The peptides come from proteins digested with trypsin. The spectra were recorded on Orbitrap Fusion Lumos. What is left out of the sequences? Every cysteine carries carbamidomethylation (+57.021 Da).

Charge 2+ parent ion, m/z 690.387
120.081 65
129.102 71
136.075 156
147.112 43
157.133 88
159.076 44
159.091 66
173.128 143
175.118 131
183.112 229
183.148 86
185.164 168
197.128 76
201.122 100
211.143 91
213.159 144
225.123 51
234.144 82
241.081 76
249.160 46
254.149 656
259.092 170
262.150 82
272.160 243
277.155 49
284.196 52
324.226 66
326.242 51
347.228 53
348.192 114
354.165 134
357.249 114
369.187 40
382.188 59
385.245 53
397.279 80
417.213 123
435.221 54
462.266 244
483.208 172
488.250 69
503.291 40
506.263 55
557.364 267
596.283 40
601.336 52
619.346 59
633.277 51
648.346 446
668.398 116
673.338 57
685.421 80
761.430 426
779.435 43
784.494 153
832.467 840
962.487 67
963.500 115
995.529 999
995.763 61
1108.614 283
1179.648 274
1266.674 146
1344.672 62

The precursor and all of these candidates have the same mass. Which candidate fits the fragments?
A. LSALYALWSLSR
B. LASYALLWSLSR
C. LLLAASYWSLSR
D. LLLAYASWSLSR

A, i.e. LSALYALWSLSR.

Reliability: secure
Interpreted peaks: 175.118 -> y1 | 262.150 -> y2 | 462.266 -> y4 | 648.346 -> y5 | 761.430 -> y6 | 832.467 -> y7 | 995.529 -> y8 | 1108.614 -> y9 | 1179.648 -> y10 | 1266.674 -> y11 | 201.122 -> b2 | 272.160 -> b3 | 385.245 -> b4 | 619.346 -> b6 | 183.112 -> b2-18 | 254.149 -> b3-18 | 601.336 -> b6-18 | 173.128 -> a2 | 357.249 -> a4 | 159.076 -> int(SA) | 249.160 -> int(LY-28) | 277.155 -> int(LY) | 348.192 -> int(ALY) | 435.221 -> int(SALY) | 136.075 -> imm Y | 159.091 -> imm W